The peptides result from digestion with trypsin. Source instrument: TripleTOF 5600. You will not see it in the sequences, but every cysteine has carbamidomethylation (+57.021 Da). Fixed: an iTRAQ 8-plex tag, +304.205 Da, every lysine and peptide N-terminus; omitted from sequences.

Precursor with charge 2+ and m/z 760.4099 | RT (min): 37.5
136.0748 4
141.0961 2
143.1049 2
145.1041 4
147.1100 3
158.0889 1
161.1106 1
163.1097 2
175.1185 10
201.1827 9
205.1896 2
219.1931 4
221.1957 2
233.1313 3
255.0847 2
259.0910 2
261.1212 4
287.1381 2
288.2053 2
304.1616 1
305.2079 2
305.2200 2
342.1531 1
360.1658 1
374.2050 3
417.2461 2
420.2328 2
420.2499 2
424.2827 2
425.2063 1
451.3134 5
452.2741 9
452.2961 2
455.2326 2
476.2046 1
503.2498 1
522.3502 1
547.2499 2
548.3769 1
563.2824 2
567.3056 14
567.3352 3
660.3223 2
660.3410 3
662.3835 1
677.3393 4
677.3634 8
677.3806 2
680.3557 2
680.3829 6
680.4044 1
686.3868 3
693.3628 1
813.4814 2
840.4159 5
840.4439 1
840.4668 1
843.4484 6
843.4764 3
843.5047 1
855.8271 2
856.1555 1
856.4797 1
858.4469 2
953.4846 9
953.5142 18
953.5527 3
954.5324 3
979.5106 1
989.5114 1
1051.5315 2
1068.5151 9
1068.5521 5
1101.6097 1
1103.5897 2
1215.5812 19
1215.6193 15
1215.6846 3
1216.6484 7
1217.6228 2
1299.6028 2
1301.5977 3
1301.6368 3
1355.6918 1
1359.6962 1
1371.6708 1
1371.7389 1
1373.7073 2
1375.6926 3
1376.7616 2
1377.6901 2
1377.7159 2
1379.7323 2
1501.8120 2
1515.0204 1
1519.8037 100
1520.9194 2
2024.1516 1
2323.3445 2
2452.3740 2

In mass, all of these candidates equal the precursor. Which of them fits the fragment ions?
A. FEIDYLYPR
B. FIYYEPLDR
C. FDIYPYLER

Answer: C (FDIYPYLER). b and y ions matched in the spectrum: 3 for A, 3 for B and 13 for C.

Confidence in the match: secure
What each peak is:
175.1185	y1+
304.1616	y2+
417.2461	y3+
677.3634	y5+
840.4159	y6+
953.5142	y7+
1068.5521	y8+
452.2741	b1+
567.3056	b2+
680.3829	b3+
843.4484	b4+
1103.5897	b6+
1216.6484	b7+
287.1381	y2-NH3+
563.2824	y4-NH3+
660.3410	y5-NH3+
662.3835	b3-H2O+
424.2827	a1+
1519.8037	precursor+
374.2050	IYP internal
503.2498	PYLE internal
136.0748	imm. Y